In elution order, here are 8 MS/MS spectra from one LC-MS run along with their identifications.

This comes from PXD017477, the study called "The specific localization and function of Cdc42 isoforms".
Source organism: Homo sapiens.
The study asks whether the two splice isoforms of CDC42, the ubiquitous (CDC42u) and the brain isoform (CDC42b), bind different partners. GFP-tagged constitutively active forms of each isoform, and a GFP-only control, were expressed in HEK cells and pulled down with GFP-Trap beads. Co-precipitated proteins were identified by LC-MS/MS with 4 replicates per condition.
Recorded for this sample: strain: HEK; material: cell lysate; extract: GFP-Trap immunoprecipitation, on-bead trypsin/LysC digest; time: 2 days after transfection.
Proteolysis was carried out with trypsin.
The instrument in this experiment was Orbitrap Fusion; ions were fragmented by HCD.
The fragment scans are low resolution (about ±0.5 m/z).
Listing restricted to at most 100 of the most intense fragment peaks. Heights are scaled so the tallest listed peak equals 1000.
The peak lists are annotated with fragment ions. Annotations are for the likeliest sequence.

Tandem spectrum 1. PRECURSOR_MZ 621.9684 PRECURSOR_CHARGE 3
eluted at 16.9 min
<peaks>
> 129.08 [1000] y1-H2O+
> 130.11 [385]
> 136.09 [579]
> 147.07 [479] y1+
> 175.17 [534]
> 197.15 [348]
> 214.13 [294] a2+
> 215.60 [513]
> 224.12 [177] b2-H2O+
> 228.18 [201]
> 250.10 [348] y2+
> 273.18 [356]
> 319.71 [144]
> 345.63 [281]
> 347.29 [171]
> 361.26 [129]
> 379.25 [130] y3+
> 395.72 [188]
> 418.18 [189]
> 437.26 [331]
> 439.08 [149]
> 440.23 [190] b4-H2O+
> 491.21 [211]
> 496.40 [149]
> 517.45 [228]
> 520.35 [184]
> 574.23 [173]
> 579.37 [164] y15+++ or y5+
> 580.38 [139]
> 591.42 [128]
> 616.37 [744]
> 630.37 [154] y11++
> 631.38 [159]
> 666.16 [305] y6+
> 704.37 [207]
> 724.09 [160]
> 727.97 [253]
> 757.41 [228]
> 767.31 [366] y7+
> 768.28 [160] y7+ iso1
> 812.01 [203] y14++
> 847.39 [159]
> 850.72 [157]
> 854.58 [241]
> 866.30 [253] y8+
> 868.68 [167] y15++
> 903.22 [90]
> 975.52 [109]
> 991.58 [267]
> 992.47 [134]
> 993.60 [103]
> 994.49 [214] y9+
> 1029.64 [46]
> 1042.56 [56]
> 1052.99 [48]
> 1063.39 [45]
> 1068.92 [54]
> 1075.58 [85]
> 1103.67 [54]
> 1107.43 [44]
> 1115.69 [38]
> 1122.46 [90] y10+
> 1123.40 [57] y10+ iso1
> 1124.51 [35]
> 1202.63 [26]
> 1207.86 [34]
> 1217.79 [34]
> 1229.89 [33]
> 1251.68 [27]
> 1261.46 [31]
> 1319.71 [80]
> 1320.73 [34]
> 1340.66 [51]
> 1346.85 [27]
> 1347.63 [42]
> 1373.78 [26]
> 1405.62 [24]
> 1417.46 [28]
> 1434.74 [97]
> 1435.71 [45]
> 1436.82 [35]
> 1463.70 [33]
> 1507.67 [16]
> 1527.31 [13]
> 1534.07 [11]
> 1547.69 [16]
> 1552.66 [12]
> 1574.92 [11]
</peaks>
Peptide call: QLTDFHKQVTSAEECK (prob. 0.90)
Protein: Transportin-3 (TNPO3, Q9Y5L0)
Taxon: Homo sapiens

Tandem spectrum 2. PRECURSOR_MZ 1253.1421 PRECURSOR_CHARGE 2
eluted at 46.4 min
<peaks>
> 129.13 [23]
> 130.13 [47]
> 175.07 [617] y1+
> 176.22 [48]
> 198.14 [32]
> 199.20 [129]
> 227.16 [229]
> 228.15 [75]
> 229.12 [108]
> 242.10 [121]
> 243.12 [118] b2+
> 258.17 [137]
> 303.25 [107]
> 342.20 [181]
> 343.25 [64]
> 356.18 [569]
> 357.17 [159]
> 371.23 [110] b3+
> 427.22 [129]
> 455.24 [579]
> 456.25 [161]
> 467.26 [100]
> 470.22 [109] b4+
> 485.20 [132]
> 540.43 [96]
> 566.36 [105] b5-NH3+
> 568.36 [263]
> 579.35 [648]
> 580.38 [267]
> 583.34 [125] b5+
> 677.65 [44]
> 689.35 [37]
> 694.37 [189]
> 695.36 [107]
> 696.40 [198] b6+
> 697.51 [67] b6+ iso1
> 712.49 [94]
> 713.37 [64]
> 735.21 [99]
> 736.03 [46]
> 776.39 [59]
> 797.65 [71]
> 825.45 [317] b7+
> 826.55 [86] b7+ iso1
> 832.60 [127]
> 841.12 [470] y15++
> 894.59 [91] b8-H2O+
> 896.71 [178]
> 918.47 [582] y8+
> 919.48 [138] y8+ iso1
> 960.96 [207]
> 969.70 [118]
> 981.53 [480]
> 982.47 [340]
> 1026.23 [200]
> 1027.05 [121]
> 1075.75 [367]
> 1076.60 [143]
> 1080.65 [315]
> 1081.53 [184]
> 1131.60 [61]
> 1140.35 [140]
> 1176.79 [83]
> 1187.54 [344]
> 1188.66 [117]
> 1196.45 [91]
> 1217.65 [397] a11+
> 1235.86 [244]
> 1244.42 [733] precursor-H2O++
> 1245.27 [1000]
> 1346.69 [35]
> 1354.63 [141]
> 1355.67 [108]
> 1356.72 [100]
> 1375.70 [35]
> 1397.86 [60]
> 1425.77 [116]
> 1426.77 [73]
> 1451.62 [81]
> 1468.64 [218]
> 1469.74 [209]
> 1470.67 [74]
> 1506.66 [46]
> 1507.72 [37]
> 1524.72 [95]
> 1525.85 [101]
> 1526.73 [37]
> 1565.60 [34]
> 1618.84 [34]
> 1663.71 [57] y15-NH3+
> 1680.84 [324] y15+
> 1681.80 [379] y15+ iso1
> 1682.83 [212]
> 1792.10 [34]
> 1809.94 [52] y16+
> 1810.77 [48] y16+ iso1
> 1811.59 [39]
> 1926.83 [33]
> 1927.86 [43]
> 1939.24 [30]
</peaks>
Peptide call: ELQVILESM[+15.9949]VSLTQELCPVAMR (prob. 0.85); none of these (prob. 0.15)
Protein: Capping protein, Arp2/3 and myosin-I linker protein 3 (CARMIL3, Q8ND23)
Taxon: Homo sapiens

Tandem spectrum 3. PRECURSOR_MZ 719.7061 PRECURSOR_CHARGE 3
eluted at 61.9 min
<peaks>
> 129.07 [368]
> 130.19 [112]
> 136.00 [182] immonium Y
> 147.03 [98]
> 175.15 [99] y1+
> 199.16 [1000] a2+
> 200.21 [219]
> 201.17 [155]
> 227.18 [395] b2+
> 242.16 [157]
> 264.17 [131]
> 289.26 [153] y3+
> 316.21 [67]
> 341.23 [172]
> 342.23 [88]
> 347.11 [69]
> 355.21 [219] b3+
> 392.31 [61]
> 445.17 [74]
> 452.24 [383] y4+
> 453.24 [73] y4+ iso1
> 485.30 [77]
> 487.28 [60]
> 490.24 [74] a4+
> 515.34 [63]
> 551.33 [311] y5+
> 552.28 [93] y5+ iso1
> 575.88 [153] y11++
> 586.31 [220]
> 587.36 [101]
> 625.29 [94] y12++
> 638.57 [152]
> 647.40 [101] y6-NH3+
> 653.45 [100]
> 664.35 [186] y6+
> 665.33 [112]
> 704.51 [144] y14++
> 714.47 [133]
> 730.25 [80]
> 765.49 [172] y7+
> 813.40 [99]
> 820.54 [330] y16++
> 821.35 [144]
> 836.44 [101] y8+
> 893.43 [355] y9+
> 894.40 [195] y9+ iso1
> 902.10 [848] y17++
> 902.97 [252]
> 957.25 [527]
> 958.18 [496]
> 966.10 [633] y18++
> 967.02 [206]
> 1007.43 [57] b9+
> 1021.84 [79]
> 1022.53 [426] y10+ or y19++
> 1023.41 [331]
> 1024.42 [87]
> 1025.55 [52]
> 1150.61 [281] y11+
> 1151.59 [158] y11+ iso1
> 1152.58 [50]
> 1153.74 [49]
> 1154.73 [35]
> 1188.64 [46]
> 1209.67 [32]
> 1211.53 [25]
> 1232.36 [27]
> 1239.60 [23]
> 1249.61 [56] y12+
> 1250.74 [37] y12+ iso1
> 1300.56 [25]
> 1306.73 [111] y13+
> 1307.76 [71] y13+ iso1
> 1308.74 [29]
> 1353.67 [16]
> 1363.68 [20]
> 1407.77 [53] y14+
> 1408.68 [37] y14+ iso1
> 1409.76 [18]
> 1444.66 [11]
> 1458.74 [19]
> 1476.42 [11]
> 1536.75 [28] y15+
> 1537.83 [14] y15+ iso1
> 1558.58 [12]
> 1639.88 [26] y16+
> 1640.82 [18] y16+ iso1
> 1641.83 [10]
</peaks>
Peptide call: LLQYCETGVKEGATLVYGGR (prob. 0.90)
Protein: Mitochondrial 10-formyltetrahydrofolate dehydrogenase (ALDH1L2, Q3SY69)
Taxon: Homo sapiens

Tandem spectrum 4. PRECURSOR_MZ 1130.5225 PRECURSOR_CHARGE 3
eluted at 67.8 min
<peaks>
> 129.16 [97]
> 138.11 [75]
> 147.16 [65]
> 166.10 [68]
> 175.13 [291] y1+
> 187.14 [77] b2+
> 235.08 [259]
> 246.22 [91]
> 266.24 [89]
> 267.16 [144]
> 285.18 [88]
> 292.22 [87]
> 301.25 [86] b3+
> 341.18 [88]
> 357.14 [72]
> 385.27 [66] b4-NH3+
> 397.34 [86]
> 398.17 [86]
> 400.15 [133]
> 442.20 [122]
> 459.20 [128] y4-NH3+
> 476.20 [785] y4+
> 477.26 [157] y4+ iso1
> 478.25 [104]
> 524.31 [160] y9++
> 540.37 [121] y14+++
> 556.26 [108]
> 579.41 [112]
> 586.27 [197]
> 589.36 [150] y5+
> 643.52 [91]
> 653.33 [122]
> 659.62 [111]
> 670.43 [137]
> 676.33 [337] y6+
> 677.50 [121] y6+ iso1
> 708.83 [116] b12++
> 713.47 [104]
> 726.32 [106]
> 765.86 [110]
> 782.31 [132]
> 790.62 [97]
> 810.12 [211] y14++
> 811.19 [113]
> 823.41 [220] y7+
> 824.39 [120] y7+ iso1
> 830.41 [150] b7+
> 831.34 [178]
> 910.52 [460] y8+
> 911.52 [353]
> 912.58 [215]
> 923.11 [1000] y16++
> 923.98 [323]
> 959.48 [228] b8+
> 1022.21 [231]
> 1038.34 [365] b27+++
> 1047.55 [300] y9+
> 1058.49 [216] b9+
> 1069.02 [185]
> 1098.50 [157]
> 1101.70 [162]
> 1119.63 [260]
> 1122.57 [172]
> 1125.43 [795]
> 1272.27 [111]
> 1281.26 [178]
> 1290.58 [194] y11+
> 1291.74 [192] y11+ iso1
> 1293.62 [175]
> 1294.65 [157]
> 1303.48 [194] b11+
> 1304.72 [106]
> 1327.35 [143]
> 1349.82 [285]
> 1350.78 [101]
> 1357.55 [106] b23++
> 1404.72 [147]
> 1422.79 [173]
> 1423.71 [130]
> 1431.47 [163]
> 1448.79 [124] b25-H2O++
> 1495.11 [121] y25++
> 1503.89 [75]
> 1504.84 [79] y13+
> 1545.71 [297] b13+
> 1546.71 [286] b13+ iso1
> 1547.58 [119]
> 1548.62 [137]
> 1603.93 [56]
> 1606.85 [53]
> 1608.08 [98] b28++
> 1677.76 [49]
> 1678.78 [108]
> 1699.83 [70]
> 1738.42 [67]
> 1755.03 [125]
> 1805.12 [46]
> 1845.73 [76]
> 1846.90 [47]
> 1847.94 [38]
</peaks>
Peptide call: VSNTQYHEVMNLEPENTLDQHSFSLPTCR (prob. 0.90)
Protein: Centromere/kinetochore protein zw10 homolog (ZW10, O43264)
Taxon: Homo sapiens

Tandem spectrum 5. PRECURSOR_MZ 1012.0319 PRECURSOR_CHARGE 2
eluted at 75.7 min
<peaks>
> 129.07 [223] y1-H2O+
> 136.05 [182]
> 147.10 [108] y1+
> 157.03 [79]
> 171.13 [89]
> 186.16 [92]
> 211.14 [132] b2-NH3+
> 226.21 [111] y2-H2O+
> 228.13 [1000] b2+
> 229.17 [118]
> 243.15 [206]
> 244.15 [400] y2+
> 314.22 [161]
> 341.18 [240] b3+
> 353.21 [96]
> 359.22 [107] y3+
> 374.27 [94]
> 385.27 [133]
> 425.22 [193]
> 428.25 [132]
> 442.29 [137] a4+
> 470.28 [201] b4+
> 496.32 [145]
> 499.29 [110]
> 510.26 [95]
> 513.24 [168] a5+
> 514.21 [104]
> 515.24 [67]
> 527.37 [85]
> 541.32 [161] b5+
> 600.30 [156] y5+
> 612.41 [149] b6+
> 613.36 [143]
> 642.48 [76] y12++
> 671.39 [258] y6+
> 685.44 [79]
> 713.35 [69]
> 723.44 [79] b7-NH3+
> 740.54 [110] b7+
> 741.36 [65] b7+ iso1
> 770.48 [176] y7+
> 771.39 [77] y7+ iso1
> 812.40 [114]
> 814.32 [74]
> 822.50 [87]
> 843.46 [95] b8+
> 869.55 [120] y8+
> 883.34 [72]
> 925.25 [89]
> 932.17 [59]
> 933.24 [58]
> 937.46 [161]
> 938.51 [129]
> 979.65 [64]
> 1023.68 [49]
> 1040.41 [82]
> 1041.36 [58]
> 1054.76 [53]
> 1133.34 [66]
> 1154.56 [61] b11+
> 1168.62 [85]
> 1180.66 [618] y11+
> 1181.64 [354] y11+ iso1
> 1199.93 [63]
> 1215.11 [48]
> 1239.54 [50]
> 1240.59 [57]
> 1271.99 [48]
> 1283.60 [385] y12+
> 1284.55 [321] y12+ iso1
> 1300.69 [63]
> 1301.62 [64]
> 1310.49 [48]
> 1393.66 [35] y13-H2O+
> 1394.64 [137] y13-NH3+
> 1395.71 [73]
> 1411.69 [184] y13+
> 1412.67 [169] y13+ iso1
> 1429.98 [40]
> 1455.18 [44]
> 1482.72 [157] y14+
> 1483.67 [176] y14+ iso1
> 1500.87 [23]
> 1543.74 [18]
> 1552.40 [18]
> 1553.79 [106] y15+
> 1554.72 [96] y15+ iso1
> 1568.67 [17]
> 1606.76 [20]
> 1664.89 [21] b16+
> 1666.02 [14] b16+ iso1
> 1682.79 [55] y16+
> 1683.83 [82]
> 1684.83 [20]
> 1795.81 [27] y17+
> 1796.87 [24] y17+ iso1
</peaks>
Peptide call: VQIEAAQCPDVVVAQIDPK (prob. 0.90)
Protein: Gem-associated protein 2 (GEMIN2, O14893)
Taxon: Homo sapiens

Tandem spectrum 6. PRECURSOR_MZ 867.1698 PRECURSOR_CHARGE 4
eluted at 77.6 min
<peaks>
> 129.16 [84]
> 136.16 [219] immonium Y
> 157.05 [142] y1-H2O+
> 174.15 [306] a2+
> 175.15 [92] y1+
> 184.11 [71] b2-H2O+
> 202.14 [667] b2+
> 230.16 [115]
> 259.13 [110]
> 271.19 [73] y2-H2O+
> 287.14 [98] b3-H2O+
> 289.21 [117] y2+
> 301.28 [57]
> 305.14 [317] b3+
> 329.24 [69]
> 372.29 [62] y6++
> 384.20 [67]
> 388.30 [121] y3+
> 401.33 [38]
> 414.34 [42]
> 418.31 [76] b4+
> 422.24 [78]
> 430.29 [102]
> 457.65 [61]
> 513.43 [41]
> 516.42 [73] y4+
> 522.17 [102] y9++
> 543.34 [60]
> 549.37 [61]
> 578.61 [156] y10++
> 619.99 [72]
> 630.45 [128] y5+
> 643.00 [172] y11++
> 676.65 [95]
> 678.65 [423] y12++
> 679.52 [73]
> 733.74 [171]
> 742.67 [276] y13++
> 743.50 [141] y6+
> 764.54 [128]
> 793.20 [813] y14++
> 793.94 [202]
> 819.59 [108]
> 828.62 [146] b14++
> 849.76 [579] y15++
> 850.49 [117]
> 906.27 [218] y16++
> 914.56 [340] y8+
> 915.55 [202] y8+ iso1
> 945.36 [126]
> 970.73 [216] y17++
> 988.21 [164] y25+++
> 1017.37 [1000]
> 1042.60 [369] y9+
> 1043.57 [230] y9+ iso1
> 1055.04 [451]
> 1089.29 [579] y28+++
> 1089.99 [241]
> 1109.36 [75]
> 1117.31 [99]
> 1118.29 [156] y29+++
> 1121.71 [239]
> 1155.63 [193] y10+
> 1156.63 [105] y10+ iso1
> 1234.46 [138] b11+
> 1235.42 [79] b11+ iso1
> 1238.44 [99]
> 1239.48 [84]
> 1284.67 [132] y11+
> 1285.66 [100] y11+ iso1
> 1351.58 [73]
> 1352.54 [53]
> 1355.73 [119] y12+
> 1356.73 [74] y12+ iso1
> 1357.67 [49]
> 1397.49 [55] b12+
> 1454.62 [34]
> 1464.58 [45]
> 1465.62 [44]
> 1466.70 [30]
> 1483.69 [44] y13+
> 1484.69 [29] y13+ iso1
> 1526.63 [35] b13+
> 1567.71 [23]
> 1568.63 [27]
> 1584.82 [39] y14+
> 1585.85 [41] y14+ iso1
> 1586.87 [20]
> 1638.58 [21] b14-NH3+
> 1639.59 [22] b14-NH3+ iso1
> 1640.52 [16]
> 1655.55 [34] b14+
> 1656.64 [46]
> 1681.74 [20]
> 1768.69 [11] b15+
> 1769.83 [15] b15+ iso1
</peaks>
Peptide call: NSCISEEERDAYEELLTQAEIQGNINKVNR (prob. 0.90)
Protein: Ras GTPase-activating-like protein IQGAP2 (IQGAP2, Q13576)
Taxon: Homo sapiens

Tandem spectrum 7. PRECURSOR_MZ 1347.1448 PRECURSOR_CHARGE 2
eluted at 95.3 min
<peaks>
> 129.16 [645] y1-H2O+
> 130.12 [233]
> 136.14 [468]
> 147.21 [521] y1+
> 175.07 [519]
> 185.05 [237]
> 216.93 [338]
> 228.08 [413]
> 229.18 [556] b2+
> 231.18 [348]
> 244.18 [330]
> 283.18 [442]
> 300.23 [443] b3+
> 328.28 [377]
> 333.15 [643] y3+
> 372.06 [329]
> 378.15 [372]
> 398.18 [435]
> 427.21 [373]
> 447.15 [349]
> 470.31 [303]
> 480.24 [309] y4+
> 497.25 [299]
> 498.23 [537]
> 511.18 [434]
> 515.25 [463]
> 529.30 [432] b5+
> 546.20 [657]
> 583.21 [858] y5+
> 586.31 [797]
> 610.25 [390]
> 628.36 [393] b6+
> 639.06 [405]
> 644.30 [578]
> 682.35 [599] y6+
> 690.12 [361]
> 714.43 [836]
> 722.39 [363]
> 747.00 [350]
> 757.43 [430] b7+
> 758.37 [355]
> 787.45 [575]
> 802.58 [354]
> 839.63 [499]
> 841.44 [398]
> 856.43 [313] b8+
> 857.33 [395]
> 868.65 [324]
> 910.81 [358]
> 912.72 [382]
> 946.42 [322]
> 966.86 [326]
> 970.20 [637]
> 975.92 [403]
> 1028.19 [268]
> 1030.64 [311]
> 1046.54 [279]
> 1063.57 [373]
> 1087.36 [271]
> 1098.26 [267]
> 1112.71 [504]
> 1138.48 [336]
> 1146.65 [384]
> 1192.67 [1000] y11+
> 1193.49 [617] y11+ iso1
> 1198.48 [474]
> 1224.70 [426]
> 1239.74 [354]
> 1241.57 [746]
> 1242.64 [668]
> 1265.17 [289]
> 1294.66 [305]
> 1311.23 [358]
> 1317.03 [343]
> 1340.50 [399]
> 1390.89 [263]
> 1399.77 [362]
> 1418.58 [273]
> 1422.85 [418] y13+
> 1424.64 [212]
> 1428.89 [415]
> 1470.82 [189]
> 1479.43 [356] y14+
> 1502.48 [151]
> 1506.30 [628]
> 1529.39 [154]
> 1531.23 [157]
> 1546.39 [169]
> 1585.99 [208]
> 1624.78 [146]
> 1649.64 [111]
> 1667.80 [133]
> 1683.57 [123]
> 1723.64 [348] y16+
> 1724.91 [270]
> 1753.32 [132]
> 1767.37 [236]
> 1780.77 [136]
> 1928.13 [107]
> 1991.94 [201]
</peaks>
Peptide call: IDATQVEVNPFGETPEGQVVCFDAK (prob. 0.90)
Protein: Succinate--CoA ligase [GDP-forming] subunit beta, mitochondrial (SUCLG2, Q96I99)
Taxon: Homo sapiens

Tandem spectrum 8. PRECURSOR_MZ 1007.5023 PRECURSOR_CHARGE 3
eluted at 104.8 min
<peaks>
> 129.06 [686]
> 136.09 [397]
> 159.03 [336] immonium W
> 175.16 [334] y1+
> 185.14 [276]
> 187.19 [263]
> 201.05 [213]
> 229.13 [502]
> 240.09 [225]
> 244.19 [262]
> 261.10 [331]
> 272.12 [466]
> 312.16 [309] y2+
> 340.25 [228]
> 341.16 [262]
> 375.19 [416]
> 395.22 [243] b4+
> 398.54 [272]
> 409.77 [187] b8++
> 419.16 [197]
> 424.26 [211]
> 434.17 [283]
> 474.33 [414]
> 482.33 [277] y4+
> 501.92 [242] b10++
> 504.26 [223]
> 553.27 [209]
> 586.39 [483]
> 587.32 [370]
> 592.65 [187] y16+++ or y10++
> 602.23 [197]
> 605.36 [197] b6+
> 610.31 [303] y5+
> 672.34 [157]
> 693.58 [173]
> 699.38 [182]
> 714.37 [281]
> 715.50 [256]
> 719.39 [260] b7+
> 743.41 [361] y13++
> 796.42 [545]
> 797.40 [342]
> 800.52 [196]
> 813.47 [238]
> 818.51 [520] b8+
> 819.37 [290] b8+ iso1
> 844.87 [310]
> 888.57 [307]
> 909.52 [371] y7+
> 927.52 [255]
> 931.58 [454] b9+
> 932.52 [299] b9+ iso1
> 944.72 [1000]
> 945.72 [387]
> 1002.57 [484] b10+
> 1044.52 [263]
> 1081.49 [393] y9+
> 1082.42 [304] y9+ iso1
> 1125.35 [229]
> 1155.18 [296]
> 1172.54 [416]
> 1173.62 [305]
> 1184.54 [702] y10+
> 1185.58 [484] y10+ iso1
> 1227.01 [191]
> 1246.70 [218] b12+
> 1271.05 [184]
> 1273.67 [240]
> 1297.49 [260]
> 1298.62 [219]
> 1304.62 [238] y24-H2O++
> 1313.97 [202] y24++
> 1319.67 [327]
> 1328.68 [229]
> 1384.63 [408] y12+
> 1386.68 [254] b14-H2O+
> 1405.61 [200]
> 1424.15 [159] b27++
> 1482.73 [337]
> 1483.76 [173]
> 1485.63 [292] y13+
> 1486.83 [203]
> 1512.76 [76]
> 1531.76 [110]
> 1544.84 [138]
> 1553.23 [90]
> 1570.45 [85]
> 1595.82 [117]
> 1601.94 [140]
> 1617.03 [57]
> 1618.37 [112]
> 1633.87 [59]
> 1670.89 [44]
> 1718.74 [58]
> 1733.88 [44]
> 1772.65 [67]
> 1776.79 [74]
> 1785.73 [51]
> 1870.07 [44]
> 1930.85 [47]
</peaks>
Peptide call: HGLSPLNVIAEDGTMTSLCGDWLQGLHR (prob. 0.90)
Protein: Valine--tRNA ligase, mitochondrial (VARS2, Q5ST30)
Taxon: Homo sapiens